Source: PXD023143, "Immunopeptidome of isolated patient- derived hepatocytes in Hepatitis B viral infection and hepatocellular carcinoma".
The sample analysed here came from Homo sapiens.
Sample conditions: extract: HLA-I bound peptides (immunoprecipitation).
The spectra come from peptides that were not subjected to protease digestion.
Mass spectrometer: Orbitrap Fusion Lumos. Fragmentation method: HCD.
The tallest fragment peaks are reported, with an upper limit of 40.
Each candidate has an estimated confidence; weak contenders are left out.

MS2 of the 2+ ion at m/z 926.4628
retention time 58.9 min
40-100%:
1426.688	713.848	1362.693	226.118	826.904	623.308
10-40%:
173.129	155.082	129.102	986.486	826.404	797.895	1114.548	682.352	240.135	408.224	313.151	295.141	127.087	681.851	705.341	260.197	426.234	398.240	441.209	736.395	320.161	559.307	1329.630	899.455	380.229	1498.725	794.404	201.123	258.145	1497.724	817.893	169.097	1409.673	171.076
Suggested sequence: SIGPAPSQQSYLSM[+15.9949]EKI
P(correct): 0.99
Modifications: oxidation on M14
Elemental formula: C80H130N20O28S
Mass error: +1.4 ppm
Explained intensity: 92%
Cleavages seen: 11 of 16
From protein: Methylcrotonoyl-CoA carboxylase subunit alpha, mitochondrial (MCCC1, Q96RQ3)
Location: 97-113
Precursor neutral mass: 1850.911 Da
Stretches of unproven order: S1-I2, S7-Q8, S13-E15, K16-I17
Matched peaks: GP-28 internal at 127.09, GP internal at 155.08, PA internal at 169.10, a(2) at 173.13, b(2) at 201.12, GPA internal at 226.12, b(3)-18 at 240.14, b(3) at 258.15, y(2) at 260.20, PSQ-18 internal at 295.14, PSQ internal at 313.15, a(5) at 398.24, b(5)-18 at 408.22, b(5) at 426.23, PSQQ internal at 441.21, y(5)-64 at 559.31, y(5) at 623.31, y(12)-64^2 at 681.85, y(12)-64^2 iso1 at 682.35, y(12)-17^2 at 705.34, y(12)^2 at 713.85, y(6) at 736.40, y(15)-64^2 at 794.40, y(14)^2 at 797.90, y(15)-17^2 at 817.89, y(15)^2 at 826.40, y(15)^2 iso1 at 826.90, y(7) at 899.46, y(8) at 986.49, y(9) at 1114.55, y(11) at 1329.63, y(12)-64 at 1362.69, y(12)-17 at 1409.67, y(12) at 1426.69, y(13) at 1497.72, y(13) iso1 at 1498.73